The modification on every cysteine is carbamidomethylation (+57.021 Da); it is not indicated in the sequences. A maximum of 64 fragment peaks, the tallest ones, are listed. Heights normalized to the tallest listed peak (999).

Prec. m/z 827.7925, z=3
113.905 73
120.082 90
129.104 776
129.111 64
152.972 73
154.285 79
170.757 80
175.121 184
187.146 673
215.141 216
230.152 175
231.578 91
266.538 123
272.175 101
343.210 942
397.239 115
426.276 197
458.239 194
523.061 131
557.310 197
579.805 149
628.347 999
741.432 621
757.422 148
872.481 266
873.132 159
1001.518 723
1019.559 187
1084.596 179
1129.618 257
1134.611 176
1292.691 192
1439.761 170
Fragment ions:
m/z 628.35: y6
m/z 343.21: y3
m/z 1001.52: y9
m/z 187.15: a2
m/z 741.43: y7
m/z 872.48: y8
m/z 1129.62: y10
m/z 215.14: b2
m/z 426.28: b4-H2O
m/z 557.31: y5
m/z 458.24: y4
m/z 1292.69: y11
m/z 1019.56: y17++
m/z 175.12: y1
m/z 230.15: TK internal
m/z 1439.76: y12
m/z 272.18: y2
m/z 120.08: imm F
Potential peptides:
1. TLTKEDIIKFYKEMLAVDAPR 99%
Modified residues: none
Chemical formula: C113H185N27O33S
Mass error: +8.4 ppm
Cleavages seen: 14 of 20
Protein's organism: Homo sapiens

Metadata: The sample under study is from Homo sapiens. Enzyme used for proteolysis: trypsin. Fragmentation method: HCD.